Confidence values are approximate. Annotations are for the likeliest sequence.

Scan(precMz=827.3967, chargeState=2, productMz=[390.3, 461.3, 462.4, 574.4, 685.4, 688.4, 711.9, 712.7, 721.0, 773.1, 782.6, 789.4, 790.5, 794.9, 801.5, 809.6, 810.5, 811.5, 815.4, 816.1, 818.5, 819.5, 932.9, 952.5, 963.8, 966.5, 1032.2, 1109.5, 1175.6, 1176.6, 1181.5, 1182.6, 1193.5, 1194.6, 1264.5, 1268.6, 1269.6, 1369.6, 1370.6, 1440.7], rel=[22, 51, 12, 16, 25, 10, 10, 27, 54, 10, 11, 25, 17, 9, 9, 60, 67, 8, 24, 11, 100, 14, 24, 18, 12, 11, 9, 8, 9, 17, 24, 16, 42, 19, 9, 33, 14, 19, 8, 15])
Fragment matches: 390.3 = y3, 461.3 = y4, 574.4 = y5, 688.4 = y6, 789.4 = y7, 952.5 = y8, 1181.5 = y10, 1268.6 = y11, 1369.6 = y12, 685.4 = y12²⁺, 1440.7 = y13, 721.0 = y13²⁺, 966.5 = b9, 1193.5 = b11, 1264.5 = b12, 711.9 = y13-H2O²⁺, 1175.6 = b11-H2O, 1176.6 = b11-NH3, 818.5 = precursor-H2O²⁺, 462.4 = y4 isotope, 1182.6 = y10 isotope, 1194.6 = b11 isotope, 1269.6 = y11 isotope, 1370.6 = y12 isotope
Likeliest peptide: NVATSDNYTNIATNR [secure, 99%]
Modified residues: none
Chemical formula: C67H108N22O27
Theoretical neutral mass: 1652.7754 Da
Explained intensity: 64%
Precursor neutral mass: 1652.779 Da

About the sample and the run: Species in the dataset: Bathymodiolus thermophilus and Bathymodiolus azoricus. Sample conditions: material: gill tissue. Enzyme: trypsin. The fragment scans are low resolution (about ±0.5 m/z).